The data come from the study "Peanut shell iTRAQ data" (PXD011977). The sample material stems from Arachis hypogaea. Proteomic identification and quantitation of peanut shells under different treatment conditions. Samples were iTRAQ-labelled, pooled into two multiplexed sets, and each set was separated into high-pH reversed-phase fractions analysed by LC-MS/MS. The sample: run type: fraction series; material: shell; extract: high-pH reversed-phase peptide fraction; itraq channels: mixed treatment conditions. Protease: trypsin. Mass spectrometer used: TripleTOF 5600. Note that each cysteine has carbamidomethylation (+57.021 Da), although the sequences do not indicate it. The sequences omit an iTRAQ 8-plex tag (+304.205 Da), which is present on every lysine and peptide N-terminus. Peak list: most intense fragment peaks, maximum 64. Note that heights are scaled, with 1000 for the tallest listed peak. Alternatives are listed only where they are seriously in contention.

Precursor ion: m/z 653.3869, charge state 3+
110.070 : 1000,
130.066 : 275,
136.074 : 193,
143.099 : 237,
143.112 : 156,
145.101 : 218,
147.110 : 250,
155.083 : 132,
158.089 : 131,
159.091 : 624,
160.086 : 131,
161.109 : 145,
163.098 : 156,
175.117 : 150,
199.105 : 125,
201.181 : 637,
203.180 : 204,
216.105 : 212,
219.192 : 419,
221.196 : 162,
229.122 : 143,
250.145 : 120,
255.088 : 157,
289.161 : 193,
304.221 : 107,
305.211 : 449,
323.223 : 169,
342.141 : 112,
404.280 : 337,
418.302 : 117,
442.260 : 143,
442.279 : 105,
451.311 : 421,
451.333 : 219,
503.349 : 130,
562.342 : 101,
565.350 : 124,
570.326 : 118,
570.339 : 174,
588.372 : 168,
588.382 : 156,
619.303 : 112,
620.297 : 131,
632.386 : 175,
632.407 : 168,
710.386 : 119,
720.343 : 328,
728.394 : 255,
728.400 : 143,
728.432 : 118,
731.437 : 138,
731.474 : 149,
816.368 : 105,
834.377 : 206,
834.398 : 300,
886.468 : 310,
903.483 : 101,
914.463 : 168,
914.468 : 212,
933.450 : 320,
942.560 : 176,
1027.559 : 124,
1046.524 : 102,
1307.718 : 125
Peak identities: 110.070 is immonium H, 305.211 is cleaved tag, 451.311 is y1, 404.280 is b1, 942.560 is y6, 632.386 is b3, 588.382 is y2, 731.474 is b4, 728.400 is y11²⁺, 503.349 is b2
Candidate peptides: {"VVEVLGDPTGVHK": "confident"}
PTMs: only the fixed ones | Chemical formula: C74[13C]14H148N22[15N]2O25 | Theoretical neutral mass: 1957.1458 Da | Matched intensity: 23% | Bond coverage: 7 of 12